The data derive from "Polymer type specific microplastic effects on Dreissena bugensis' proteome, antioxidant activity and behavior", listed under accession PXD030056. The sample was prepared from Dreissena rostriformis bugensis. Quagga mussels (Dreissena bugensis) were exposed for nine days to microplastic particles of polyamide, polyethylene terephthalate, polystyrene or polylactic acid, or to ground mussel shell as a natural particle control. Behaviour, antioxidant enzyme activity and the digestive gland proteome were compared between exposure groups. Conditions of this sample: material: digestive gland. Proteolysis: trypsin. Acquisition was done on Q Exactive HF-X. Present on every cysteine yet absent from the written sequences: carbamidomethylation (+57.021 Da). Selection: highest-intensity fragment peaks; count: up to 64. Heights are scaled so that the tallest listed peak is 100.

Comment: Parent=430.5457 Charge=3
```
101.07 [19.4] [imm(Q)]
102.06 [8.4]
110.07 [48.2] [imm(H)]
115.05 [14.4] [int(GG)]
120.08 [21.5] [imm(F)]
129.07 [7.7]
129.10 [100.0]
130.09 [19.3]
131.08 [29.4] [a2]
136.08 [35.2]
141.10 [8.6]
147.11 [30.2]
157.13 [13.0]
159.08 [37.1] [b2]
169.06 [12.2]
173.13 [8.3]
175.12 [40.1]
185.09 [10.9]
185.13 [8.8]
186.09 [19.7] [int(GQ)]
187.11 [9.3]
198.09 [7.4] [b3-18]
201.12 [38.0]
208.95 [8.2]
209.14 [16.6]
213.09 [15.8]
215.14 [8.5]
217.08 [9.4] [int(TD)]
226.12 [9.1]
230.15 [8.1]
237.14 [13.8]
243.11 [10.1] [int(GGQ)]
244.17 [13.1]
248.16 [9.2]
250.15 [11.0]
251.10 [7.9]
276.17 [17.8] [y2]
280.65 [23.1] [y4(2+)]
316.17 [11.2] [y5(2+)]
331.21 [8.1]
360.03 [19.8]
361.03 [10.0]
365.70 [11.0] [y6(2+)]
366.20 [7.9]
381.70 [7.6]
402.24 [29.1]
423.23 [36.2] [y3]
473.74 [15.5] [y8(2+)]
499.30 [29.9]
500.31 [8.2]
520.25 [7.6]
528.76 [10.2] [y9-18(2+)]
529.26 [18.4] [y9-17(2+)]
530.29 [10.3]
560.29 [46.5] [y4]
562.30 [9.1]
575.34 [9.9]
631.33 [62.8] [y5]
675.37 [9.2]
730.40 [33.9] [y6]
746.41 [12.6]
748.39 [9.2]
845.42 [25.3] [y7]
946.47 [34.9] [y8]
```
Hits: {"TGGQTDVAHFSR[Methyl]": 0.35}